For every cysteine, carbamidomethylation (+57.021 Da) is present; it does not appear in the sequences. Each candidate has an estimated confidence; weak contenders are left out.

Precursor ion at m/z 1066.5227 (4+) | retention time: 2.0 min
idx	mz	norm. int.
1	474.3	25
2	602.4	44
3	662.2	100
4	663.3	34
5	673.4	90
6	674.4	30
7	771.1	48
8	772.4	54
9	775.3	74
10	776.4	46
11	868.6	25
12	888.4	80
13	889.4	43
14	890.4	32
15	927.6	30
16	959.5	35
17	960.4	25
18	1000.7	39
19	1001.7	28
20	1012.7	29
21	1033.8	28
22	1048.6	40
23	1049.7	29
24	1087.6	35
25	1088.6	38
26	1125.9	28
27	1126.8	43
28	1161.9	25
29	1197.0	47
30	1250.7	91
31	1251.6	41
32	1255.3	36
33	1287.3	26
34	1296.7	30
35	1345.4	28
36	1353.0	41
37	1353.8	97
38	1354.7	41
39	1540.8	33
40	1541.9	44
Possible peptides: {"CGDAQMLLAEEQTQLAHLNNTAVTIPAATLSDLVAQQAQK": "90%"}
PTMs: only the fixed ones; Chemical formula: C180H300N52O63S2; Theoretical neutral mass: 4262.1311 Da; Intensity explained: 33%; Bonds covered: 11 of 39; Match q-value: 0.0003
Matched peaks: 474.3 (y4); 602.4 (y5); 673.4 (y6); 674.4 (y6 isotope); 771.1 (y15^2+); 772.4 (y7); 868.6 (y8-17); 927.6 (y18^2+); 1000.7 (y9); 1001.7 (y9 isotope); 1087.6 (y10); 1125.9 (y32^3+); 1255.3 (b23^2+); 1287.3 (y36^3+); 1540.8 (y15)

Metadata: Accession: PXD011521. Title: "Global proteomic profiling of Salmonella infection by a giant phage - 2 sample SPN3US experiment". The proteins were cleaved with trypsin. Instrument used: LTQ Orbitrap Velos. MS2 resolution: low (0.5 m/z tolerance).